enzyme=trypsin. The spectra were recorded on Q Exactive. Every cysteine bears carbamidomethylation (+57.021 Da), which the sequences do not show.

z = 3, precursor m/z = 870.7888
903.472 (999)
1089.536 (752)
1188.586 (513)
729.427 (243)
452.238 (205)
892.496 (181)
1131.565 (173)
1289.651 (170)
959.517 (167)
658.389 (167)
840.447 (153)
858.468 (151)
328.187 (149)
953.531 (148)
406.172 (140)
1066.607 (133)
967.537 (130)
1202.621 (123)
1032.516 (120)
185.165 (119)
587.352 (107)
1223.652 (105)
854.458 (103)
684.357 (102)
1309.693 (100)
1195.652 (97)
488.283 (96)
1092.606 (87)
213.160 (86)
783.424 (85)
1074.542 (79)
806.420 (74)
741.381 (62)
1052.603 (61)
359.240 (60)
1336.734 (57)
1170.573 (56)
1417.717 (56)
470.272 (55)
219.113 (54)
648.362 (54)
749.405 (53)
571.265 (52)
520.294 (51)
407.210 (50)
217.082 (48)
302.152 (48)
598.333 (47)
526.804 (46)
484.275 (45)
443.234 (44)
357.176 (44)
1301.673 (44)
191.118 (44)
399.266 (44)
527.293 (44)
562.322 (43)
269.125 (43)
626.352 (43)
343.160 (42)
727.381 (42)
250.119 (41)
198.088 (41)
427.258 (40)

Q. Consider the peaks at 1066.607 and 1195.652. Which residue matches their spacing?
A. Observed 129.045, residue mass 129.043, matched to glutamate (E).

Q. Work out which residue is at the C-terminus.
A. Arginine, i.e. R.

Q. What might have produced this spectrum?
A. FATVGLHQLVENLGGDTEAAVEALR 0.99

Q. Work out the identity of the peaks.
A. 191.118 -> a2 | 219.113 -> b2 | 302.152 -> b3-H2O | 343.160 -> int VEN | 357.176 -> int ENL | 359.240 -> y3 | 470.272 -> y4-H2O | 484.275 -> b9²⁺ | 488.283 -> y4 | 587.352 -> y5 | 598.333 -> b11²⁺ | 658.389 -> y6 | 729.427 -> y7 | 854.458 -> b8 | 858.468 -> y8 | 959.517 -> y9 | 967.537 -> b9 | 1066.607 -> b10 | 1074.542 -> y10 | 1131.565 -> y11 | 1170.573 -> y12-H2O | 1188.586 -> y12 | 1195.652 -> b11 | 1301.673 -> y13 | 1309.693 -> b12
Another precursor seems to contribute: NYQIMSIPTMAVFVK, charge 2, m/z 871.46; its peaks: 406.172 -> b3 | 892.496 -> y8 | 1092.606 -> y10 | 1223.652 -> y11 | 1336.734 -> y12